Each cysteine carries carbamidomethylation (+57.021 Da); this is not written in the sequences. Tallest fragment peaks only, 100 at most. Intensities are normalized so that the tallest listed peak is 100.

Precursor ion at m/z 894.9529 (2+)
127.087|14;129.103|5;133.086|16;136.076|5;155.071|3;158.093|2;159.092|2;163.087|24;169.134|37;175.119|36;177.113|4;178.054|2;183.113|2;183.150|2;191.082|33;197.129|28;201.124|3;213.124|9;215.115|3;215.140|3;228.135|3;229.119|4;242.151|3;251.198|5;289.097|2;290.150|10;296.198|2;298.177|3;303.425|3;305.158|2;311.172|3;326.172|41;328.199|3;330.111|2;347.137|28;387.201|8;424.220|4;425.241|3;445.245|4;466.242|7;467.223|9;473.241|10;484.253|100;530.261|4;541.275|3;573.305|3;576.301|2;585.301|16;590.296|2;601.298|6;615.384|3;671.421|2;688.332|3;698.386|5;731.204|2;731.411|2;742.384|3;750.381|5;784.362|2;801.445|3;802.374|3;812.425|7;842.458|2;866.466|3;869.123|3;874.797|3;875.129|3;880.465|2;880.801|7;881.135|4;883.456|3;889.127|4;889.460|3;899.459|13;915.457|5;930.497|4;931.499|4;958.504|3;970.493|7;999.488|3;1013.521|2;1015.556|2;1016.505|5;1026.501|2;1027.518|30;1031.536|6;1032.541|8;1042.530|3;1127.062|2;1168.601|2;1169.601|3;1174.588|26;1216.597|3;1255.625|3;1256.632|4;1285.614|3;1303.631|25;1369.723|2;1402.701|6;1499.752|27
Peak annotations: y1-NH3 at 158.09, a1 at 163.09, int. VP-CO at 169.13, y1 at 175.12, b1 at 191.08, int. VP at 197.13, int. VE-CO at 201.12, int. LT at 215.14, int. NL at 228.14, int. VE at 229.12, b2 at 290.15, int. VPV at 296.20, int. PVE at 326.17, b3 at 387.20, int. VPVE at 425.24, y4-H2O at 466.24, y4-NH3 at 467.22, int. PVEF at 473.24, y4 at 484.25, int. PVEFG at 530.26, y5 at 585.30, int. PVEFGA at 601.30, y6 at 698.39, y14(2+) at 750.38, y7 at 812.43, y8 at 899.46, y9 at 970.49, y10 at 1027.52, y11 at 1174.59, y12-H2O at 1285.61, y12 at 1303.63, b13 at 1402.70, b14 at 1499.75
Top hit: [Carbamyl]-FVPVEFGASNLTPPDR - 90%
Modified residues: carbamylation on the N-terminus | Precursor error: +3.9 ppm | Intensity explained: 67% | Backbone bonds with an ion: 15 of 15 | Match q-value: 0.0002 | Species: Candidatus Nitrospira | Stretches of unproven order: none

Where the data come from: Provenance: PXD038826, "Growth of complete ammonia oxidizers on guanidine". The sample derives from Candidatus Nitrospira inopinata. Proteomics of the comammox bacterium Nitrospira inopinata grown on guanidine or ammonium as sole substrate. The design compares protein expression between the two substrate treatments, with replicate cultures. The protein sample was treated with trypsin for digestion. Run on Q Exactive HF, fragmented with HCD.